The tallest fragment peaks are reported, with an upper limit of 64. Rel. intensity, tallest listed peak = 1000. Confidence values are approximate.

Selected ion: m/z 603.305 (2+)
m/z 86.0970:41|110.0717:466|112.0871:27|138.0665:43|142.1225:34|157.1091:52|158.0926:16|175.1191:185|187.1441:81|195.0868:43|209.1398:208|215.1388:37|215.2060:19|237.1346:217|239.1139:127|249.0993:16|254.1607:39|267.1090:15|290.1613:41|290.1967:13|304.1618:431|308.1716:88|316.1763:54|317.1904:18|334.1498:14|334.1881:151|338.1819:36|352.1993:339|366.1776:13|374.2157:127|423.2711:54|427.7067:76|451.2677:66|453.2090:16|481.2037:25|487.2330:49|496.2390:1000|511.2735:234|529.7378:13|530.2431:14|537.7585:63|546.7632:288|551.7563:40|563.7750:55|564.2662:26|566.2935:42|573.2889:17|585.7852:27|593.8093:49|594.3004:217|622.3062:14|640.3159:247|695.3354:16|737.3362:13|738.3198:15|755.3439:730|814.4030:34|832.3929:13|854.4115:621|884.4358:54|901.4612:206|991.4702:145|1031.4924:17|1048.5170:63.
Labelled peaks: 175.12 [y1]; 317.19 [y3]; 374.22 [y4]; 511.27 [y5]; 640.32 [y6]; 755.34 [y7]; 854.41 [y8]; 427.71 [y8++]; 991.47 [y9]; 496.24 [y9++]; 546.76 [y10++]; 215.14 [b2]; 352.20 [b3]; 451.27 [b4]; 566.29 [b5]; 695.34 [b6]; 832.39 [b7]; 1031.49 [b10]; 157.11 [y1-H2O]; 158.09 [y1-NH3]; 622.31 [y6-H2O]; 737.34 [y7-H2O]; 738.32 [y7-NH3]; 487.23 [y9-H2O++]; 537.76 [y10-H2O++]; 334.19 [b3-H2O]; 187.14 [a2]; 423.27 [a4]; 594.30 [prec-H2O++]; 195.09 [internal HG]; 209.14 [internal HV-CO]; 237.13 [internal HV]; 239.11 [internal TH]; 249.10 [internal EH-H2O]; 267.11 [internal EH]; 338.18 [internal THV]; 453.21 [internal THVD]; 481.20 [internal HVDE]; 86.10 [imm L/I]; 110.07 [imm H]; 112.09 [imm R-NH3]
Candidate sequences: {"LTHVDEHGAAR": "99%"}
Modifications: none | Calculated monoisotopic mass: 1204.5949 Da | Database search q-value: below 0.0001 | Protein match: Cyclic pyranopterin monophosphate synthase (moaC, Q0RC12) | Location: 6-16 | Neutral mass: 1204.595 Da | Stretches of unproven order: none

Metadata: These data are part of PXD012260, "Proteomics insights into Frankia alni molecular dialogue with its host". This sample is of Frankia alni ACN14a origin. Sample details: strain: ACN14a. Proteolysis was carried out with trypsin. The data come from Q Exactive.